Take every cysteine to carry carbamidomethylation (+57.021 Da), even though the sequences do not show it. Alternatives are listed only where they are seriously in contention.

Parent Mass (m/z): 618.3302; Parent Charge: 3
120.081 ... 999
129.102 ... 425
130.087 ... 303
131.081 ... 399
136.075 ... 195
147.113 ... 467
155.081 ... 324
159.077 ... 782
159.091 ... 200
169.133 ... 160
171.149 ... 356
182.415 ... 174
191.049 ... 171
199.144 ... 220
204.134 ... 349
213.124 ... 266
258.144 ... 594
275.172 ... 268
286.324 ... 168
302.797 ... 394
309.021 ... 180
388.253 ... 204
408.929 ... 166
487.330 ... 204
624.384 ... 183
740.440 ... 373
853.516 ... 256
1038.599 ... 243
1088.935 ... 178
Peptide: SAVFPGSQGGPLMHVIAGK - 0.90
Theoretical neutral mass: 1851.9665 Da; Share of listed intensity explained: 60%; Precursor neutral mass: 1851.969 Da; Peptide ends: one end was not made by the enzyme
Peak annotations: {"120.081": "immonium F", "129.102": "y(1)-H2O", "130.087": "y(1)-NH3", "131.081": "a(2)", "147.113": "y(1)", "155.081": "int(PG)", "159.077": "b(2)", "204.134": "y(2)", "258.144": "b(3)", "275.172": "y(3)", "388.253": "y(4)", "487.330": "y(5)", "624.384": "y(6)"}

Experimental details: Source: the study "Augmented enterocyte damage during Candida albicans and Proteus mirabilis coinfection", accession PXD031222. Species in the dataset: Candida albicans and Proteus mirabilis HI4320. The peptides come from proteins digested with trypsin. Instrument of acquisition: Q Exactive HF.